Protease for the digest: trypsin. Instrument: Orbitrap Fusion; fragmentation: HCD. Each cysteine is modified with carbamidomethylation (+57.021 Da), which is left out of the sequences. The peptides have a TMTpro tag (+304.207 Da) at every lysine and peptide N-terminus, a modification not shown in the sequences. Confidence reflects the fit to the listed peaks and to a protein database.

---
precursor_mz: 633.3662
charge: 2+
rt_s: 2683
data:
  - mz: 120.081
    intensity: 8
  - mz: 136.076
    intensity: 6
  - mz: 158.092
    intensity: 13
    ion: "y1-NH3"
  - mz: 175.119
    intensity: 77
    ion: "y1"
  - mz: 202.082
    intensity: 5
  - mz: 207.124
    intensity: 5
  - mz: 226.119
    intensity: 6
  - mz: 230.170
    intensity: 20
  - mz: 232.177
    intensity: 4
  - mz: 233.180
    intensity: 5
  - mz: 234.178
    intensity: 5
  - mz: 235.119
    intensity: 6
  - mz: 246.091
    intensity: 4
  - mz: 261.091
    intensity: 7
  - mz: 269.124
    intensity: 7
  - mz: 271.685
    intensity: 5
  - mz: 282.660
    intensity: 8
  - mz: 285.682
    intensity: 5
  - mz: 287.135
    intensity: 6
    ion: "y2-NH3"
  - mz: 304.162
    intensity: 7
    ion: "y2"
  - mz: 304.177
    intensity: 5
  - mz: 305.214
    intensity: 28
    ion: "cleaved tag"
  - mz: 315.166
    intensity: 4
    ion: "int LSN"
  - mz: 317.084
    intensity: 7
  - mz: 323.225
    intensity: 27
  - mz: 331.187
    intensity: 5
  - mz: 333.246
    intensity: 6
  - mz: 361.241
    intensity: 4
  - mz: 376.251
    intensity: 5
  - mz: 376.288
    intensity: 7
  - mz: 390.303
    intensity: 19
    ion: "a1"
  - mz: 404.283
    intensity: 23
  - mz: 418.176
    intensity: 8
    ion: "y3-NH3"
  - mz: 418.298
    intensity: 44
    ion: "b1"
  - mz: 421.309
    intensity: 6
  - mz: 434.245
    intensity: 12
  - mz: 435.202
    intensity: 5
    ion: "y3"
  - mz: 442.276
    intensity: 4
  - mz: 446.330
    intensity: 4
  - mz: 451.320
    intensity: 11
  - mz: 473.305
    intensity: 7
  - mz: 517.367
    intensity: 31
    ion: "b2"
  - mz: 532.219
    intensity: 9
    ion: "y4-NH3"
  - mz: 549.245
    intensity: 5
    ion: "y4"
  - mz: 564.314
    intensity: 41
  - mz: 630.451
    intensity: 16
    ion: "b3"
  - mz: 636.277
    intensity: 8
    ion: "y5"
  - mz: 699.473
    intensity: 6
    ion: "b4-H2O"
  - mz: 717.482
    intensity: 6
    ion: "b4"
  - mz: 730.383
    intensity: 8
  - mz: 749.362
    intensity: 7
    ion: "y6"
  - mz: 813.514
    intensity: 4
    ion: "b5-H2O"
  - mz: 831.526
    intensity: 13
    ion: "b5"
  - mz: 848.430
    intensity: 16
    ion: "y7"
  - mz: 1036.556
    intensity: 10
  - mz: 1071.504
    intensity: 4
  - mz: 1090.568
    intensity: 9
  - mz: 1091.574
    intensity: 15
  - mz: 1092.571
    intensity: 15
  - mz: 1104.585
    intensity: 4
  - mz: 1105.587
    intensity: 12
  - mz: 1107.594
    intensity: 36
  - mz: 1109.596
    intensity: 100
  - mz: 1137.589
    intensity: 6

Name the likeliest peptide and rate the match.
IVLSNMER, confident, 99%